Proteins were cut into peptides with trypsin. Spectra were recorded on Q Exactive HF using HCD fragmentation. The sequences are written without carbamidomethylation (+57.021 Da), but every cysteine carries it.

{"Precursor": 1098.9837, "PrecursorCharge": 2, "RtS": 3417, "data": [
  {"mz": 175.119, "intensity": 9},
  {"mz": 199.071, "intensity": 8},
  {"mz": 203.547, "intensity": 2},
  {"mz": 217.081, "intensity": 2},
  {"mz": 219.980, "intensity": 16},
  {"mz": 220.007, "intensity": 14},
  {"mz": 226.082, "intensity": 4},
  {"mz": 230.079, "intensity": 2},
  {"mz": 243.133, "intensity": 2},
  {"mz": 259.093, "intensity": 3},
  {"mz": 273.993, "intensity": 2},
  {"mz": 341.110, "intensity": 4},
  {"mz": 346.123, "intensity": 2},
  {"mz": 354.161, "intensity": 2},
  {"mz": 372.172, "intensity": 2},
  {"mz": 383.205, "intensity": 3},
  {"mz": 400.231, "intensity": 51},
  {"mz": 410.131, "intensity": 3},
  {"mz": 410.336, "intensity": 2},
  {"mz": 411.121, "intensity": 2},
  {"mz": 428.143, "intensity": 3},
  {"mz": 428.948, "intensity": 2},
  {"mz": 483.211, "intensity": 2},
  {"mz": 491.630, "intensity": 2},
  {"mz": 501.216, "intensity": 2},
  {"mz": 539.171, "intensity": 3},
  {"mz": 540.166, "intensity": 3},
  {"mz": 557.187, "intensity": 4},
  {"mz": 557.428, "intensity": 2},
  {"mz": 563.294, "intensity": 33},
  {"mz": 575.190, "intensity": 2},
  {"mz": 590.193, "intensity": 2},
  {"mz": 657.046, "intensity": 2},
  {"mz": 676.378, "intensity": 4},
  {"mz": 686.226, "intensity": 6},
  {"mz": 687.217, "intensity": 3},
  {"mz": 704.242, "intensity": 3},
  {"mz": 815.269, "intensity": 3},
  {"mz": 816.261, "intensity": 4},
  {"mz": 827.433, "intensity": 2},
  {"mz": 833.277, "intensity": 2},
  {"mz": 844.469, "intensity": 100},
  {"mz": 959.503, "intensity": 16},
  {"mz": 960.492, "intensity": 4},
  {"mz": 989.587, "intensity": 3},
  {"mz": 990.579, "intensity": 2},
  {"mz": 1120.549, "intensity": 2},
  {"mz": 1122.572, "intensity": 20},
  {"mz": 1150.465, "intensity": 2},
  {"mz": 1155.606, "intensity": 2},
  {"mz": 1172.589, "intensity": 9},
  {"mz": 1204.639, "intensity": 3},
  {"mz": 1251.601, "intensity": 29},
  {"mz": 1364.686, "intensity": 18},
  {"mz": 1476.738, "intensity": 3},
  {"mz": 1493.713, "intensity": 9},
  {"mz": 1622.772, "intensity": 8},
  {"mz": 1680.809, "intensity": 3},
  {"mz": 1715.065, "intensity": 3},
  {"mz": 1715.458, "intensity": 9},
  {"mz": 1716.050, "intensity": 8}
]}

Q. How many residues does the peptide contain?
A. 18 residues.

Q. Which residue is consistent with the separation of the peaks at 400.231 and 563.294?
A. The match is tyrosine (Y): gap 163.063, residue mass 163.063.

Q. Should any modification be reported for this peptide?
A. No.

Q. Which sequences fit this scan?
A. ENDSEEELEYDPALYPQR, 99%

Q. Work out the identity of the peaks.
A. 175.119 y1 | 400.231 y3 | 563.294 y4 | 676.378 y5 | 844.469 y7 | 959.503 y8 | 1251.601 y10 | 1364.686 y11 | 1622.772 y13 | 575.190 b5 | 704.242 b6 | 833.277 b7 | 383.205 y3-NH3 | 226.082 b2-H2O | 341.110 b3-H2O | 428.143 b4-H2O | 557.187 b5-H2O | 686.226 b6-H2O | 687.217 b6-NH3 | 815.269 b7-H2O | 816.261 b7-NH3 | 199.071 internal SE-H2O | 217.081 internal SE | 230.079 internal ND | 243.133 internal EL | 259.093 internal EE | 346.123 internal SEE | 501.216 internal EEEL